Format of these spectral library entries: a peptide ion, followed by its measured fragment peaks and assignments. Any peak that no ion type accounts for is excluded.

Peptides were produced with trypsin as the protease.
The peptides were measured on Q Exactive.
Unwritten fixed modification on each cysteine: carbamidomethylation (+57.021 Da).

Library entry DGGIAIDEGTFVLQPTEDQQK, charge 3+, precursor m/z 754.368
101.069 [155] [Q immonium]  120.081 [410] [F immonium]  129.102 [103] [y_1-H2O]  130.086 [40] [y_1-NH3]  143.117 [56] [int. GI-CO]  147.112 [92] [y_1]  157.133 [61] [int. IA-CO]  171.113 [54] [int. GI]  173.055 [142] [b_2]  181.097 [62] [int. PT-H2O]
185.128 [46] [int. IA]  199.107 [54] [int. PT]  228.133 [37] [int. GGI]  230.076 [409] [b_3]  242.149 [104] [int. LQ]  244.092 [56] [int. DQ]  245.076 [80] [int. DE]  247.144 [36] [int. FV]  258.143 [56] [y_2-NH3]  275.170 [37] [y_2]
300.153 [65] [int. AID]  315.166 [180] [a_4]  343.160 [152] [b_4]  346.122 [38] [int. TED]  385.216 [65] [y_3-H2O]  386.203 [207] [y_3-NH3]  403.146 [37] [int. DEGT]  403.229 [55] [y_3]  414.197 [218] [b_5]  423.202 [94] [y_7++]
443.175 [114] [int. PTED]  518.253 [111] [y_4]  527.282 [51] [b_6]  571.233 [67] [int. PTEDQ]  647.300 [94] [y_5]  699.294 [97] [int. PTEDQQ]  748.346 [152] [y_6]  845.397 [999] [y_7]  911.405 [56] [b_10-H2O]  929.415 [35] [b_10]
955.443 [114] [y_8-H2O]  956.431 [255] [y_8-NH3]  1058.471 [44] [b_11-H2O]  1086.533 [128] [y_9]
Match probability: 0.99

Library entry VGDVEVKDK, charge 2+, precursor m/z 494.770
72.082 [999] [V immonium]  84.081 [116] [K-NH3 immonium]  129.102 [288] [a_2]  130.086 [56] [y_1-NH3]  147.113 [81] [y_1]  157.098 [120] [b_2]  173.056 [13] [int. GD]  187.108 [99] [int. DV-CO]  201.123 [30] [int. VE-CO]  215.103 [30] [int. DV]
228.171 [41] [int. VK]  229.118 [58] [int. VE]  244.130 [53] [a_3]  262.140 [98] [y_2]  272.124 [236] [b_3]  328.188 [12] [int. VEV]  343.197 [71] [int. VKD]  344.146 [45] [int. DVE]  359.211 [44] [y_6++]  372.224 [58] [y_3-H2O]
390.235 [168] [y_3]  401.166 [85] [int. GDVE]  443.213 [12] [int. DVEV]  472.241 [46] [a_5]  489.304 [173] [y_4]  500.236 [58] [b_5]  600.337 [82] [y_5-H2O]  618.347 [235] [y_5]  717.415 [174] [y_6]  832.443 [138] [y_7]
842.422 [12] [b_8]  889.465 [557] [y_8]
Match probability: 0.99